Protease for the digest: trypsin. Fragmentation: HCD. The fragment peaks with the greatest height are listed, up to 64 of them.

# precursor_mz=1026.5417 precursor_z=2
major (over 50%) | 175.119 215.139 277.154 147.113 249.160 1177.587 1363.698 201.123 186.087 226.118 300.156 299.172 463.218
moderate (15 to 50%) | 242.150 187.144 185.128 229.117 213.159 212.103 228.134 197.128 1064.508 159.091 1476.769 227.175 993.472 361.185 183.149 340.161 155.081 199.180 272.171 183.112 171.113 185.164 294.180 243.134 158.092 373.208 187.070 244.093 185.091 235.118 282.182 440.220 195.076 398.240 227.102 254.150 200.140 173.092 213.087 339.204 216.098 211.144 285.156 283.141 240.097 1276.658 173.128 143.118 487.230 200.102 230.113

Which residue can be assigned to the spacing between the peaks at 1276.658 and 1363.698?
The gap amounts to 87.040; the matching residue is serine (S) at residue mass 87.032.

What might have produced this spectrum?
YLADILSVLALTMSAEGER (confident)

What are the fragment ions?
175.119  y(1)
361.185  y(3)
993.472  y(9)
1064.508  y(10)
1177.587  y(11)
1276.658  y(12)
1363.698  y(13)
1476.769  y(14)
277.154  b(2)
463.218  b(4)
158.092  y(1)-NH3
249.160  a(2)
300.156  LAD internal

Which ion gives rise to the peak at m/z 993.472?
The peak at m/z 993.472 belongs to y(9), i.e. the last 9 residues (LTMSAEGER), charge 1+.

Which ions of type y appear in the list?
y1, y3, y9, y10, y11, y12, y13 and y14.